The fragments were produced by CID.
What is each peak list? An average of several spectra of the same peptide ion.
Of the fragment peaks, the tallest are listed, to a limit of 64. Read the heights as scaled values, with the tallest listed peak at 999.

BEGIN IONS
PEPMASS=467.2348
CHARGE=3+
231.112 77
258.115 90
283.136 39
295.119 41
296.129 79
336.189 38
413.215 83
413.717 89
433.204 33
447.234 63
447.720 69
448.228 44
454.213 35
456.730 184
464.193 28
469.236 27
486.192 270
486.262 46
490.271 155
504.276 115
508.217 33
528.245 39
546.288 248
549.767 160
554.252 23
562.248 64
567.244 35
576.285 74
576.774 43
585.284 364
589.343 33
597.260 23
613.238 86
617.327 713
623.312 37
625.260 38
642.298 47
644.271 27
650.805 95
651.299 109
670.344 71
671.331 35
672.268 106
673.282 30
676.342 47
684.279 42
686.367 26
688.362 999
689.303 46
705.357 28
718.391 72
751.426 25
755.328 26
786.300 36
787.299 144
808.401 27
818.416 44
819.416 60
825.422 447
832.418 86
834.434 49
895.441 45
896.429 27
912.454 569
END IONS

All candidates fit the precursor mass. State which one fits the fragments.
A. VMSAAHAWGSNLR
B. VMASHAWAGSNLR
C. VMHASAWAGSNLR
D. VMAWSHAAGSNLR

D: VMAWSHAAGSNLR. The matched b and y ions number 5 for A, 7 for B, 6 for C and 11 for D.

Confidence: very strong
Matched peaks: 688.362 -> y7 | 617.327 -> y6 | 912.454 -> y9 | 825.422 -> y8 | 585.284 -> y11++ | 546.288 -> y5 | 456.730 -> y9++ | 549.767 -> y10++ | 651.299 -> y12++ isotope | 650.805 -> y12++ | 258.115 -> AW internal | 413.215 -> y8++ | 296.129 -> SHA internal | 231.112 -> b2 | 576.285 -> y11-H2O++ | 670.344 -> y7-H2O | 447.720 -> y9-H2O++ | 642.298 -> y12-NH3++ | 448.228 -> y9-H2O++ isotope | 576.774 -> y11-NH3++ | 671.331 -> y7-NH3 | 808.401 -> y8-NH3